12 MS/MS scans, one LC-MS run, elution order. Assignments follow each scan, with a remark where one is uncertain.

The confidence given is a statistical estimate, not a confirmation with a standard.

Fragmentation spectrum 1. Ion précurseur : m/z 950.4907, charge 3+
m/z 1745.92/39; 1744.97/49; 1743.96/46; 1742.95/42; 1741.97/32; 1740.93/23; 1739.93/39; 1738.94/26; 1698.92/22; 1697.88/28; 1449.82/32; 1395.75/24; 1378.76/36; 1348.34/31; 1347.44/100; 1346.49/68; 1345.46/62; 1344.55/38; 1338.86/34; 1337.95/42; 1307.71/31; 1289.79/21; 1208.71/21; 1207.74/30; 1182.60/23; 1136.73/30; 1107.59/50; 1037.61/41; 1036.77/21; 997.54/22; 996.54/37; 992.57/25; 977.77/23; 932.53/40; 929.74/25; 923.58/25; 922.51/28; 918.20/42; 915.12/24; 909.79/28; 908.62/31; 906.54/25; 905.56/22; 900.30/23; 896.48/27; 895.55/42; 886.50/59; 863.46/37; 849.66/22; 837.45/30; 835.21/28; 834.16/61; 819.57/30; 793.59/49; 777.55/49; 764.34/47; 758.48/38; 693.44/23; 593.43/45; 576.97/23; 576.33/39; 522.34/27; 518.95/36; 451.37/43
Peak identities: 758.48 -> y7, 895.55 -> y8, 996.54 -> y9, 1182.60 -> y10, 1697.88 -> y15, 849.66 -> y15^2, 1036.77 -> b6, 518.95 -> b6^2, 576.33 -> b7^2, 777.55 -> b11^2, 834.16 -> b12^2, 977.77 -> b14^2, 764.34 -> b17^3, 1136.73 -> b17-H2O^2, 1337.95 -> b21^2 or b9, 896.48 -> y8+i, 997.54 -> y9+i, 1698.92 -> y15+i
Assignment: [TMTpro]-IYSRPDDSVSELWTHAQVVGER picked at isotope +1
Estimated probability: 90%
Other contenders: none found
Modifications: a TMTpro tag on the N-terminus
Monoisotopic mass: 2847.4476 Da
Protein match: Retinol-binding protein 3 (RBP3, P10745)

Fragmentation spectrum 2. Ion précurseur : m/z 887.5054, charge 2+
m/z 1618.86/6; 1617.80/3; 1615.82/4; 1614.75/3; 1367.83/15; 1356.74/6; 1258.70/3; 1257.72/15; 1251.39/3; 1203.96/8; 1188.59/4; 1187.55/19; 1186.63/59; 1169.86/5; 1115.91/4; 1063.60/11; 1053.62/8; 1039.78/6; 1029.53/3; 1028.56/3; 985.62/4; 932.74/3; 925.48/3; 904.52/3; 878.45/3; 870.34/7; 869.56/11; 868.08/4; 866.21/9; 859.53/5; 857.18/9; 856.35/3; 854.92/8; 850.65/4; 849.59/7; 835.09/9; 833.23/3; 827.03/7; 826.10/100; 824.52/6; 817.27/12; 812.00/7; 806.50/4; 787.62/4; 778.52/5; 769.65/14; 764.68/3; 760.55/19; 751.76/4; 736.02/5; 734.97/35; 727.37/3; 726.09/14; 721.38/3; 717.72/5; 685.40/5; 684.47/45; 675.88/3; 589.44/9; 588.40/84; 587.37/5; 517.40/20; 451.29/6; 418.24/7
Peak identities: 1186.63 -> y12, 1257.72 -> y13, 1356.74 -> y14, 418.24 -> b1, 517.40 -> b2, 588.40 -> b3, 1367.83 -> b11, 684.47 -> b11^2, 734.97 -> b12^2, 835.09 -> b14^2, 726.09 -> b12-H2O^2, 769.65 -> b13-H2O^2, 826.10 -> b14-H2O^2, 589.44 -> b3+i, 1187.55 -> y12+i, 1258.70 -> y13+i
Assignment: [TMTpro]-IVAPPGGRSN[Deamidated]ITSLS
Estimated probability: 60%
Other contenders: [TMTpro]-IVAPPGGR[Deamidated]SNITSLS, probability 20%
Localization is not certain.

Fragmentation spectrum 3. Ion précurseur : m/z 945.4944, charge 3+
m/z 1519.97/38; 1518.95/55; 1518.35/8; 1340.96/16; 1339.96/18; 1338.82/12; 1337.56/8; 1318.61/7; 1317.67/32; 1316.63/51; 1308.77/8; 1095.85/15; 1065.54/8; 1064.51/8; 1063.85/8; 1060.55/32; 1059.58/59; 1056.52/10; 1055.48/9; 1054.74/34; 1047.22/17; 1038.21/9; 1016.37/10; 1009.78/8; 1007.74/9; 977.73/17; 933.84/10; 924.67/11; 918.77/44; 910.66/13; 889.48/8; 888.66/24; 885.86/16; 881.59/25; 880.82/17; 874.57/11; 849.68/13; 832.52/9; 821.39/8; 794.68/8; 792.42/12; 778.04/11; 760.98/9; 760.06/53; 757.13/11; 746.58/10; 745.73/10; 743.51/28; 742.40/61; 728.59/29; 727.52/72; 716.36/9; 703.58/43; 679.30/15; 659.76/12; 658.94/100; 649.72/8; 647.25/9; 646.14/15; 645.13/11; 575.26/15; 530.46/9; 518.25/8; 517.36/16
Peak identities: 742.40 -> y7, 889.48 -> y8, 1059.58 -> y10, 530.46 -> y10^2, 1316.63 -> y13, 658.94 -> y13^2, 977.73 -> y20^2, 1054.74 -> y22^2, 517.36 -> b2, 727.52 -> b4, 881.59 -> b6, 703.58 -> b12^2, 1518.95 -> b13, 760.06 -> b13^2, 888.66 -> b16^2, 1047.22 -> b19^2, 649.72 -> y13-H2O^2, 1038.21 -> b19-H2O^2, 1063.85 -> a8, 728.59 -> b4+i, 743.51 -> y7+i, 1060.55 -> y10+i, 1317.67 -> y13+i, 1519.97 -> b13+i
Assignment: [TMTpro]-IVPLPGPP[Oxidation]GAEGLP[Oxidation]GSP[Oxidation]GFP[Oxidation]GPQGDR
Estimated probability: 30%
Other contenders: [TMTpro]-IVPLPGPP[Oxidation]GAEGLP[Oxidation]GSP[Oxidation]GFPGP[Oxidation]QGDR, probability 5%
Localization is not certain.

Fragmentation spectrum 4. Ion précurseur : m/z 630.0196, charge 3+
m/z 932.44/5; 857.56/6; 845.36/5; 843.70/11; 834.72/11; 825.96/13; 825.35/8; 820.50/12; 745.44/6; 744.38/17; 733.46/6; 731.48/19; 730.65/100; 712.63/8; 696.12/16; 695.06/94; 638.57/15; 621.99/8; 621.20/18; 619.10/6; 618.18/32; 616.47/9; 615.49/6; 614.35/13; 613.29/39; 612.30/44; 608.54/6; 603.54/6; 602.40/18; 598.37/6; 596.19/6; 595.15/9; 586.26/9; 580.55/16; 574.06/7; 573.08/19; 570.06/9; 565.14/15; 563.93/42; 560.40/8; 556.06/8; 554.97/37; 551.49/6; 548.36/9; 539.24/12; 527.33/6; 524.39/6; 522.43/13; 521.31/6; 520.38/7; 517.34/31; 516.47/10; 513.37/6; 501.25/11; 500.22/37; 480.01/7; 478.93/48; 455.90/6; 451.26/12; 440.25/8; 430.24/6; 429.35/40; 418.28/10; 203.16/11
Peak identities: 203.16 -> y2, 500.22 -> y5, 613.29 -> y6, 744.38 -> y7, 845.36 -> y8, 932.44 -> y9, 857.56 -> b6, 478.93 -> b7^2, 522.43 -> b8^2, 573.08 -> b9^2, 638.57 -> b10^2, 695.06 -> b11^2, 730.65 -> b12^2, 843.70 -> b14^2, 513.37 -> b8-H2O^2, 563.93 -> b9-H2O^2, 429.35 -> y4 or b6^2, 501.25 -> y5+i, 614.35 -> y6+i, 745.44 -> y7+i
Assignment: [TMTpro]-TGAPIIVSTMLAPEPS
Estimated probability: 90%
Other contenders: none found
Modifications: a TMTpro tag on the N-terminus
Monoisotopic mass: 1887.0348 Da
Protein match: Isoform 2 of C-terminal-binding protein 2 (CTBP2, P56545-2)

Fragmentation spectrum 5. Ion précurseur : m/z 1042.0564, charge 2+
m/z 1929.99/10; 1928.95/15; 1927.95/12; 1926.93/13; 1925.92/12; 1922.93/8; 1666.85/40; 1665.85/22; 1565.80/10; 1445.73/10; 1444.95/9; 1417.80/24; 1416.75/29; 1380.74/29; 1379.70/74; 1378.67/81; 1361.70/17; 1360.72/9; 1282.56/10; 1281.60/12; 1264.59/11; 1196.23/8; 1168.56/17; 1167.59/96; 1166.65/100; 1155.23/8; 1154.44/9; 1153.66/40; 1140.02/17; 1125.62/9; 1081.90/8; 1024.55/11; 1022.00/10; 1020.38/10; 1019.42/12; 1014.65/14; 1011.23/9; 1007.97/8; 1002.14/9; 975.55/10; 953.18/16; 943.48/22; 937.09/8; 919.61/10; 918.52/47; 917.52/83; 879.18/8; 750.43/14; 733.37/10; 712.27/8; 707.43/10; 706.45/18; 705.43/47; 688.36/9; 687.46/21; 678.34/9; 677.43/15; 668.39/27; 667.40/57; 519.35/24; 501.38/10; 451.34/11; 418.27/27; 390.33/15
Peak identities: 667.40 -> y5, 1166.65 -> y10, 1281.60 -> y11, 1378.67 -> y12, 1665.85 -> y14, 418.27 -> b1, 519.35 -> b2, 705.43 -> b3, 917.52 -> b5, 1416.75 -> b10, 1264.59 -> y11-NH3, 1360.72 -> y12-H2O, 1361.70 -> y12-NH3, 501.38 -> b2-H2O, 687.46 -> b3-H2O, 390.33 -> a1, 677.43 -> a3, 668.39 -> y5+i, 688.36 -> b3-H2O+i, 706.45 -> b3+i, 918.52 -> b5+i, 1282.56 -> y11+i, 1379.70 -> y12+i, 1417.80 -> b10+i
Assignment: [TMTpro]-ITWPN[Deamidated]GLTLDYVTER
Estimated probability: 90%
Other contenders: none found
Modifications: a TMTpro tag on the N-terminus and deamidation on N5
Monoisotopic mass: 2082.0958 Da
Protein match: Prolow-density lipoprotein receptor-related protein 1 (LRP1, Q07954)

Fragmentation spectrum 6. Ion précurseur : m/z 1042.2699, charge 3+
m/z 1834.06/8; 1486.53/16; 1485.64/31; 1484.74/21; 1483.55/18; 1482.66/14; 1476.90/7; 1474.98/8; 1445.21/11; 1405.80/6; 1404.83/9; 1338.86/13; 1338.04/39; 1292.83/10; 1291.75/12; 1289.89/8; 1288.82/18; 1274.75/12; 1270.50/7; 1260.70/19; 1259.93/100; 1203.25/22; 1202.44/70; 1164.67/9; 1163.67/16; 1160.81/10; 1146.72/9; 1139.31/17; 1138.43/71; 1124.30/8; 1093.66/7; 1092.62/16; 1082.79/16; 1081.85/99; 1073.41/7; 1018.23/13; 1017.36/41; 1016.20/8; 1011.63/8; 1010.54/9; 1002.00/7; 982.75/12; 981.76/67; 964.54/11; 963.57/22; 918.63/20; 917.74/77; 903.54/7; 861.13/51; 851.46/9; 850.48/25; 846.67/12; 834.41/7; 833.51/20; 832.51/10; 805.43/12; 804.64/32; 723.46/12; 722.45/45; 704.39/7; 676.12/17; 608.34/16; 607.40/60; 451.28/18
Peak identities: 451.28 -> y1, 607.40 -> y3, 722.45 -> y4, 850.48 -> y5, 963.57 -> y6, 1092.62 -> y7, 1163.67 -> y8, 1291.75 -> y9, 1404.83 -> y10, 1160.81 -> y15^2, 676.12 -> b6^2, 804.64 -> b8^2, 861.13 -> b9^2, 1834.06 -> b10, 917.74 -> b10^2, 981.76 -> b11^2, 1017.36 -> b12^2, 1081.85 -> b13^2, 1138.43 -> b14^2, 1202.44 -> b15^2, 1259.93 -> b16^2, 1338.04 -> b18^2, 704.39 -> y4-H2O, 832.51 -> y5-H2O, 833.51 -> y5-NH3, 1146.72 -> y8-NH3, 608.34 -> y3+i, 723.46 -> y4+i, 834.41 -> y5-NH3+i, 851.46 -> y5+i, 964.54 -> y6+i, 1093.66 -> y7+i, 1164.67 -> y8+i, 1292.83 -> y9+i, 1405.80 -> y10+i
Assignment: [TMTpro]-EIEELK[TMTpro]QELIQAEIQN[Deamidated]GVK[TMTpro]
Estimated probability: 98%
Other contenders: none found
Modifications: a TMTpro tag on the N-terminus, a TMTpro tag on K6, deamidation on N16 and a TMTpro tag on K19
Monoisotopic mass: 3123.7849 Da
Protein match: Aminoacyl tRNA synthase complex-interacting multifunctional protein 1 (AIMP1, Q12904)

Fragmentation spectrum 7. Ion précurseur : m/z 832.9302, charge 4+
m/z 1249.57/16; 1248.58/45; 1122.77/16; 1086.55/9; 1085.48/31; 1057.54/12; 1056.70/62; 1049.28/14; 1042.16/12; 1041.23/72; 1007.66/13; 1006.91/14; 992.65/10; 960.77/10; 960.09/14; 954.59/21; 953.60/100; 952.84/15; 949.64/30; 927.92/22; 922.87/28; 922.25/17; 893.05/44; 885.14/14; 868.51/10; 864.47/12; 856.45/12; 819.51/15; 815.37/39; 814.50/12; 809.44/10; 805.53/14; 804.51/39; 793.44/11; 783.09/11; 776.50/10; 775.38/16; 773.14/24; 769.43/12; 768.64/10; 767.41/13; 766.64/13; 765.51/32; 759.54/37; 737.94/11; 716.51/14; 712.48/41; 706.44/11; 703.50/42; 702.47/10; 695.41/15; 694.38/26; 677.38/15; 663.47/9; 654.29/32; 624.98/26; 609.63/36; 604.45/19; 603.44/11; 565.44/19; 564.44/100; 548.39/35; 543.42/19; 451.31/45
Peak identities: 451.31 -> y1, 564.44 -> y2, 663.47 -> y3, 609.63 -> y8^2, 716.51 -> y10^2, 773.14 -> y11^2, 927.92 -> y13^2, 992.65 -> y14^2, 1041.23 -> y15^2, 1122.77 -> y16^2, 706.44 -> b4, 793.44 -> b5, 1085.48 -> b7, 1248.58 -> b8, 819.51 -> b11^2, 893.05 -> b12^2, 949.64 -> b13^2, 1006.91 -> b14^2, 1056.70 -> b15^2, 759.54 -> y4-H2O, 775.38 -> b5-H2O, 565.44 -> y2+i, 776.50 -> b5-H2O+i, 1086.55 -> b7+i, 1249.57 -> b8+i
Assignment: [TMTpro]-NVGMSYEYPEYFLDVPDLDNVIK[TMTpro]
Estimated probability: 99%
Other contenders: none found
Modifications: a TMTpro tag on the N-terminus and a TMTpro tag on K23
Monoisotopic mass: 3327.6870 Da
Protein match: Very-long-chain 3-oxoacyl-CoA reductase (HSD17B12, Q53GQ0)

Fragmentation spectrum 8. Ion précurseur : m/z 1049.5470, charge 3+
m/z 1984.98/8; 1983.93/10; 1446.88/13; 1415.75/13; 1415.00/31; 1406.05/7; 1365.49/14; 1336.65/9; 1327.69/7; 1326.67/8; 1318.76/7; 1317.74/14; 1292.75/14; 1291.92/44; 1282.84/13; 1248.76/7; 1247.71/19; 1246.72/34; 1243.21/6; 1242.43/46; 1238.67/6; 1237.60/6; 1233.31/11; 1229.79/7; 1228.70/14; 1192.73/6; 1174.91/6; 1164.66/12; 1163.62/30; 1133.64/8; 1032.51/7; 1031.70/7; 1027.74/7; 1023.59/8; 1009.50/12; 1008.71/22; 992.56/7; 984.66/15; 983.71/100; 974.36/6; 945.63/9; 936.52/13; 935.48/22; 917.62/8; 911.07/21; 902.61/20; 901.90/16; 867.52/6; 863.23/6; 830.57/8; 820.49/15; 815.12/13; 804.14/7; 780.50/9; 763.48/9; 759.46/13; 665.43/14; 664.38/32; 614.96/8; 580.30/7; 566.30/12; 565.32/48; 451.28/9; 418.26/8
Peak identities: 418.26 -> y4, 565.32 -> y5, 664.38 -> y6, 763.48 -> y7, 820.49 -> y8, 935.48 -> y9, 1163.62 -> y11, 1326.67 -> y12, 759.46 -> b4, 945.63 -> b6, 1133.64 -> b8, 1246.72 -> b9, 1317.74 -> b10, 1446.88 -> b11, 911.07 -> b14^2, 1983.93 -> b15, 992.56 -> b15^2, 1192.73 -> b19^2, 1242.43 -> b20^2, 1291.92 -> b21^2, 1365.49 -> b22^2, 1415.00 -> b23^2, 1032.51 -> y10-H2O, 1228.70 -> b9-H2O, 901.90 -> b14-H2O^2, 983.71 -> b15-H2O^2, 1233.31 -> b20-H2O^2, 1282.84 -> b21-H2O^2, 917.62 -> a6 or y9-H2O, 566.30 -> y5+i, 665.43 -> y6+i, 936.52 -> y9+i, 1164.66 -> y11+i, 1229.79 -> b9-H2O+i, 1247.71 -> b9+i, 1318.76 -> b10+i, 1327.69 -> y12+i, 1984.98 -> b15+i
Assignment: [TMTpro]-VELLGETSIAEC[Carbamidomethyl]LTYLDN[Deamidated]GVVFVGSR
Estimated probability: 40%
Other contenders: none found

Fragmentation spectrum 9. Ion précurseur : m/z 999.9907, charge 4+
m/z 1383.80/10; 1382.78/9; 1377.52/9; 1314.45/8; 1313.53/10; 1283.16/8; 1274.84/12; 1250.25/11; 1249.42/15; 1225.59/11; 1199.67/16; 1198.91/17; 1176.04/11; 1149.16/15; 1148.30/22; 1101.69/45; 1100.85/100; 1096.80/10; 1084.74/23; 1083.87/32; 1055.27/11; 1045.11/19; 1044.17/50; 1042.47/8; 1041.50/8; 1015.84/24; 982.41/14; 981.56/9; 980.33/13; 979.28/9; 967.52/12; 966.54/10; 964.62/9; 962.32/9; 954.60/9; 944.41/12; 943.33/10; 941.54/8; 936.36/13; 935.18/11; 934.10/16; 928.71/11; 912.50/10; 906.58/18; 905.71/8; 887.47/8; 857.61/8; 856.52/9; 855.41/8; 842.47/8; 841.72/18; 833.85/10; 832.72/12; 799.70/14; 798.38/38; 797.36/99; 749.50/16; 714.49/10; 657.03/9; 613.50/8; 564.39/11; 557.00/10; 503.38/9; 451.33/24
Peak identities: 451.33 -> y1, 564.39 -> y2, 856.52 -> y4, 1055.27 -> y15^2, 1083.87 -> y16^2, 1148.30 -> y17^2, 1198.91 -> y18^2, 1249.42 -> y19^2, 1313.53 -> y21^2, 912.50 -> b5, 1041.50 -> b6, 1225.59 -> b8, 943.33 -> b16^2, 749.50 -> b4 or b12^2
Assignment: [TMTpro]-INGC[Carbamidomethyl]YEALSGGATTEGFEDFTGGIAEWYELK[TMTpro] picked at isotope +3
Estimated probability: 98%
Other contenders: none found
Modifications: a TMTpro tag on the N-terminus, carbamidomethylation on C4 and a TMTpro tag on K31
Monoisotopic mass: 3992.9275 Da
Protein match: Calpain-2 catalytic subunit (CAPN2, P17655)

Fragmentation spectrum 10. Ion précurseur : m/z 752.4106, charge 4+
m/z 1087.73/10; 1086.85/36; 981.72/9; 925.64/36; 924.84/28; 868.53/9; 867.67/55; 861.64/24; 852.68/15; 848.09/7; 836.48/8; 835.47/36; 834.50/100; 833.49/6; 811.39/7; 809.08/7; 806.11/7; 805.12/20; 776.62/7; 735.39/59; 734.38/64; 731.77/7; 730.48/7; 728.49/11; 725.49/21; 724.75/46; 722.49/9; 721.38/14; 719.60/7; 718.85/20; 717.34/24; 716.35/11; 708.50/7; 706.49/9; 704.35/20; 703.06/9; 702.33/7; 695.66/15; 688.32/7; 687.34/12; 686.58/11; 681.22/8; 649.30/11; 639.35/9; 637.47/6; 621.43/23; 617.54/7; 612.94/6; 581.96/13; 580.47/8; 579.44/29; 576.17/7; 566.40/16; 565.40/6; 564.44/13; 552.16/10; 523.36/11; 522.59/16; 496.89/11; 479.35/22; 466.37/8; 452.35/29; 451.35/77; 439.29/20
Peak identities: 451.35 -> y1, 564.44 -> y2, 621.43 -> y3, 496.89 -> y6^2, 581.96 -> y8^2, 867.67 -> y13^2, 981.72 -> y15^2, 1086.85 -> y17^2, 721.38 -> b4, 834.50 -> b5, 848.09 -> b13-H2O^2, 565.40 -> y2+i, 835.47 -> b5+i
Assignment: [TMTpro]-FPDGIPLLDPIDDMGIQDQGLK[TMTpro] picked at isotope +1
Estimated probability: 99%
Other contenders: none found
Modifications: a TMTpro tag on the N-terminus and a TMTpro tag on K22
Monoisotopic mass: 3004.6077 Da
Protein match: Exosome RNA helicase MTR4 (MTREX, P42285)

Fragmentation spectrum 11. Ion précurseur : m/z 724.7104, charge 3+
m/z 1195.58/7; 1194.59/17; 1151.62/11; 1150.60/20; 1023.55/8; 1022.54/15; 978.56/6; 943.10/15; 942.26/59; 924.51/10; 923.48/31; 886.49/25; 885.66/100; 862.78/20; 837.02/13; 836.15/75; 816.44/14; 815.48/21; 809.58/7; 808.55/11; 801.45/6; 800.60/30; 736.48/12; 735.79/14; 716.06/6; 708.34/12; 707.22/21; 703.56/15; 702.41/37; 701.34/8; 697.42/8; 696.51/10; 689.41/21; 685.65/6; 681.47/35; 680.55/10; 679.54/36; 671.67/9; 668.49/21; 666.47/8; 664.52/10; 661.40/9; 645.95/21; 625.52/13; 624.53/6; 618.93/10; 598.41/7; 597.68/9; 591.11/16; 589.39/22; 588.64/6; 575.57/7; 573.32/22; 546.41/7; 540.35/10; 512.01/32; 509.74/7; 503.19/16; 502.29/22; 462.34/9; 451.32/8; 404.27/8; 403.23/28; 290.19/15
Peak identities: 290.19 -> y2, 403.23 -> y3, 502.29 -> y4, 573.32 -> y5, 702.41 -> y6, 815.48 -> y7, 978.56 -> y8, 1150.60 -> y10, 625.52 -> y11^2, 546.41 -> b2, 661.40 -> b3, 808.55 -> b4, 923.48 -> b5, 1022.54 -> b6, 512.01 -> b6^2, 1194.59 -> b8, 597.68 -> b8^2, 679.54 -> b9^2, 735.79 -> b10^2, 800.60 -> b11^2, 836.15 -> b12^2, 885.66 -> b13^2, 942.26 -> b14^2, 404.27 -> y3+i, 703.56 -> y6+i, 809.58 -> b4+i, 816.44 -> y7+i, 924.51 -> b5+i, 1023.55 -> b6+i, 1151.62 -> y10+i, 1195.58 -> b8+i
Assignment: [TMTpro]-LQDFN[Deamidated]VGDYIEAVLDR
Estimated probability: 98%
Other contenders: none found
Modifications: a TMTpro tag on the N-terminus and deamidation on N5
Monoisotopic mass: 2171.1071 Da
Protein match: Glycogen phosphorylase, brain form (PYGB, P11216)

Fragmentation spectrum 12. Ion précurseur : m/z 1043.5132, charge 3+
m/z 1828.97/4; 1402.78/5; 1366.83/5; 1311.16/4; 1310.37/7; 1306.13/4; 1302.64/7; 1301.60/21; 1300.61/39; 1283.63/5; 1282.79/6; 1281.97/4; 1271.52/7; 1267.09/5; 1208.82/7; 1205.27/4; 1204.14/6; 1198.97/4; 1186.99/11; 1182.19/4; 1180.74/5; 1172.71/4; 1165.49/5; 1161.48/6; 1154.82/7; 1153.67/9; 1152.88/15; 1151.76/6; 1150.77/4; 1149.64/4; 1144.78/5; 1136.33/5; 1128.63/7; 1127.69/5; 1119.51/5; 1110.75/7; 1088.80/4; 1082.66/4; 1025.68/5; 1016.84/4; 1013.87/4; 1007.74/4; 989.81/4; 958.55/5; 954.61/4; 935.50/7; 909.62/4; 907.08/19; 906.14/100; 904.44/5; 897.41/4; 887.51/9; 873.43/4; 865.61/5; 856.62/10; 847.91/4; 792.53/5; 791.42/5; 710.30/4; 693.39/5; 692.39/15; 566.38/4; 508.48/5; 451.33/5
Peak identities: 1300.61 -> y11, 887.51 -> b6, 958.55 -> b7, 1128.63 -> b9, 1402.78 -> b11, 865.61 -> b14^2, 1828.97 -> b15, 1180.74 -> b20^2, 1310.37 -> b22^2, 1366.83 -> b23^2, 856.62 -> b14-H2O^2, 906.14 -> b15-H2O^2, 1301.60 -> y11+i
Assignment: [TMTpro]-GSPELVAGLC[Carbamidomethyl]NPETVPTDFAQMLQSY
Estimated probability: 60%
Other contenders: none found

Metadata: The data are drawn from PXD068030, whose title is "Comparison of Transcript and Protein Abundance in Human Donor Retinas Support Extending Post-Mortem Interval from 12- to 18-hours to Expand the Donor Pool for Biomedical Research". Material from Homo sapiens was analysed. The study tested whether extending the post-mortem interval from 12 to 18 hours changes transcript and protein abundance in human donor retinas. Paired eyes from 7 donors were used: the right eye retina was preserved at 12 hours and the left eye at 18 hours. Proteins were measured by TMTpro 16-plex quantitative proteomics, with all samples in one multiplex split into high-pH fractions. Sample details: material: retina (macular punch inferior to fovea); mixed in multiplex: post-mortem interval 12 h and 18 h, 7 donors; fraction: high pH fraction 27% acetonitrile. The proteins had been digested by trypsin. Tandem mass spectra were obtained on Orbitrap Eclipse by means of CID fragmentation. Fragment tolerance: 0.5 m/z.